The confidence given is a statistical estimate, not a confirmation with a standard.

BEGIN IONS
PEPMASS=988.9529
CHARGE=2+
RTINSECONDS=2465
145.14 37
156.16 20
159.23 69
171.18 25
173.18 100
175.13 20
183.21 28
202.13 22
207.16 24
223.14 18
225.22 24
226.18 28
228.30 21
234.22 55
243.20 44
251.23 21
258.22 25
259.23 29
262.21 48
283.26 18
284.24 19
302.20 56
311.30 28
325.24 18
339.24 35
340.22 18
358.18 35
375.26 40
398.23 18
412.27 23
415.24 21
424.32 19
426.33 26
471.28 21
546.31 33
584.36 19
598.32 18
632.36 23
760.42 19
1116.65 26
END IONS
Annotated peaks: y1 +H = 156.16, y2 +S = 243.20, y3 +D = 358.18, y5 +LI = 584.36, y10 = 1116.65, b2 +NF = 262.21, b3 +L = 375.26, y2-H2O = 225.22, y2-NH3 = 226.18, a2 = 234.22, y4 or b4-H2O = 471.28
Match: NFLNQEDPSNSFLIDSH
Assignment confidence: 0.99
Elemental formula: C86H125N23O31
Error: +0.0 ppm
Protein's organism: Apis mellifera
Precursor neutral mass: 1975.891 Da

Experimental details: The sample originates from Apis mellifera. The enzyme used for digestion was trypsin. Precursors were fragmented using HCD; instrument: Orbitrap Exploris 240. Fragments were measured at unit resolution, so match them within 0.5 m/z.